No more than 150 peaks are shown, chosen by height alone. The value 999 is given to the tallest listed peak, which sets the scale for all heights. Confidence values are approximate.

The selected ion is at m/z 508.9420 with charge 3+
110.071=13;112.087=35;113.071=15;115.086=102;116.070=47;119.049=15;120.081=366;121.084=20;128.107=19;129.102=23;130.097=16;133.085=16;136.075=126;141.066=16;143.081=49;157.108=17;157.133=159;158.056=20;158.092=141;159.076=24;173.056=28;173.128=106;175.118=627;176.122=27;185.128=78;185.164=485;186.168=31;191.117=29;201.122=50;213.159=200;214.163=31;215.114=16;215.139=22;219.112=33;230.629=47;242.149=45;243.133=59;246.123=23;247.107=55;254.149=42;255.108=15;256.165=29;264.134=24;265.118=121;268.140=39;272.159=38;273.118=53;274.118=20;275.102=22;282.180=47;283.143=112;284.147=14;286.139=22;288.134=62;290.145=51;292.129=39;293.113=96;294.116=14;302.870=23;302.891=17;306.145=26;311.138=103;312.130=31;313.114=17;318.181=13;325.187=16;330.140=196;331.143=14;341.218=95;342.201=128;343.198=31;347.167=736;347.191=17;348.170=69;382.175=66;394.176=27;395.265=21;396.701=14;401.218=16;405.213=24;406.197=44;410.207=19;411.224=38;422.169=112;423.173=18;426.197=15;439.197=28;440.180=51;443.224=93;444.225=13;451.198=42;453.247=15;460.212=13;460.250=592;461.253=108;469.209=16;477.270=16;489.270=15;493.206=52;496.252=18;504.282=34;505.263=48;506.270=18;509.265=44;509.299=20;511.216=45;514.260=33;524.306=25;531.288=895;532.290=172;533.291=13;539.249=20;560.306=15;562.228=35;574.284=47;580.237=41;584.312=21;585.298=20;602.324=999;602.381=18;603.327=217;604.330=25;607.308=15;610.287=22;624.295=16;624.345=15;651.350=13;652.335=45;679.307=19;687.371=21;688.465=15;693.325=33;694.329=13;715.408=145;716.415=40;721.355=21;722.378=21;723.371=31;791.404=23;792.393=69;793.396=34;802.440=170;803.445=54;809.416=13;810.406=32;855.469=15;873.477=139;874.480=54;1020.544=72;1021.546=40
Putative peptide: VIQ(deam)YFASIAAIGDR
Assignment confidence: high
Chemical formula: C70H109N17O21 | Mass error: +3.8 ppm | Bonds covered: 12 of 13 | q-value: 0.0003 | Protein's organism: Mus musculus | Precursor neutral mass: 1523.804 Da | Residues the ladder does not order: V1-I2
Fragment assignments: 602.324 y6+, 531.288 y5+, 347.167 y3+, 175.118 y1+, 460.250 y4+, 185.164 a2+, 120.081 imm F, 603.327 y6+ M+1, 213.159 b2+, 330.140 y3-NH3+, 532.290 y5+ M+1, 802.440 y8+, 157.133 int(IA-CO), 715.408 y7+, 158.092 y1-NH3+, 873.477 y9+, 342.201 b3+, 136.075 imm Y, 265.118 int(Q(deam)Y-CO), 283.143 int(YF-CO), 461.253 y4+ M+1, 173.128 int(SI-CO), 311.138 int(YF), 115.086 int(AA-CO), 293.113 int(Q(deam)Y), 443.224 y4-NH3+, 185.128 int(IA), 1020.544 y10+, 348.170 y3+ M+1, 792.393 b7-H2O+, 382.175 int(YFA), 288.134 int(FAS-H2O), 243.133 int(IQ(deam)), 803.445 y8+ M+1, 874.480 y9+ M+1, 273.118 y2-NH3+, 290.145 y2+, 440.180 int(Q(deam)YF), 201.122 int(SI), 143.081 int(AA), 505.263 b4+, 230.629 y4++, 242.149 int(AIG), 652.335 b5+, 511.216 int(Q(deam)YFA), 406.197 int(IQ(deam)Y), 254.149 int(ASI-H2O), 1021.546 y10+ M+1, 716.415 y7+ M+1, 272.159 int(ASI), 112.087 imm R-NH3, 793.396 b7-H2O+ M+1, 219.112 int(FA), 514.260 y5-NH3+, 810.406 b7+, 343.198 int(ASIA), 214.163 b2+ M+1, 186.168 a2+ M+1, 723.371 b6+, 256.165 int(IAA), 191.117 int(FA-CO), 173.056 int(GD), 176.122 y1+ M+1, 306.145 int(FAS), 604.330 y6+ M+2, 159.076 int(AS), 215.139 int(IQ(deam)-CO), 286.139 int(IGD), 584.312 y6-H2O+, 585.298 y6-NH3+, 121.084 imm F M+1, 506.270 b4+ M+1, 157.108 y1-H2O+, 469.209 int(YFAS), 141.066 int(AS-H2O), 477.270 a4+, 855.469 y9-H2O+, 331.143 y3-NH3+ M+1, 294.116 int(Q(deam)Y) M+1, 284.147 int(YF-CO) M+1, 533.291 y5+ M+2, 444.225 y4-NH3+ M+1

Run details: In terms of species, the sample is from Mus musculus. Conditions of this sample: treatment: anti-MCCA antibody pull-down. Digested with trypsin. Spectra from Q Exactive, fragmentation method HCD.